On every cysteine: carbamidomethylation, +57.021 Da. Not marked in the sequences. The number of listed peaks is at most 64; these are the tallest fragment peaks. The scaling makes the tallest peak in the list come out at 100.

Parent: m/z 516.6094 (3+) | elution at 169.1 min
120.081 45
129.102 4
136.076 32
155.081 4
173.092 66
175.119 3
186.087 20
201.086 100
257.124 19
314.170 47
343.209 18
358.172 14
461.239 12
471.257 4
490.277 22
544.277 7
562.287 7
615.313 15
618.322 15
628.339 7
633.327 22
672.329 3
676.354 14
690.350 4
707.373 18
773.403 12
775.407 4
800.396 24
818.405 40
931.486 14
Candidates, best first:
1) KRDLDFPWFPAR (very strong)
Elemental formula: C74H106N20O17 | Mass error: +1.2 ppm | Cleavages seen: 6 of 11 | Measured neutral mass: 1546.806 Da | Order not fixed by the main ion series: K1-D5, P10-A11
Peak assignments:
120.081 45 imm F
129.102 4 ?
136.076 32 ?
155.081 4 ?
173.092 66 ?
175.119 3 y1
186.087 20 ?
201.086 100 ?
257.124 19 ?
314.170 47 ?
343.209 18 y3
358.172 14 ?
461.239 12 ?
471.257 4 ?
490.277 22 y4
544.277 7 ?
562.287 7 ?
615.313 15 ?
618.322 15 ?
628.339 7 b5
633.327 22 ?
672.329 3 ?
676.354 14 y5
690.350 4 ?
707.373 18 ?
773.403 12 y6
775.407 4 b6
800.396 24 ?
818.405 40 ?
931.486 14 ?

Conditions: The sample analysed here came from Pseudomonas putida KT2440. Conditions of this sample: strain: PaW85 (KT2440 isogenic); material: whole cells; genotype: wild type; medium: M9 glucose + casamino acids; time: mid-log phase. Proteins were subjected to digestion with trypsin. Spectra were acquired on LTQ Orbitrap XL.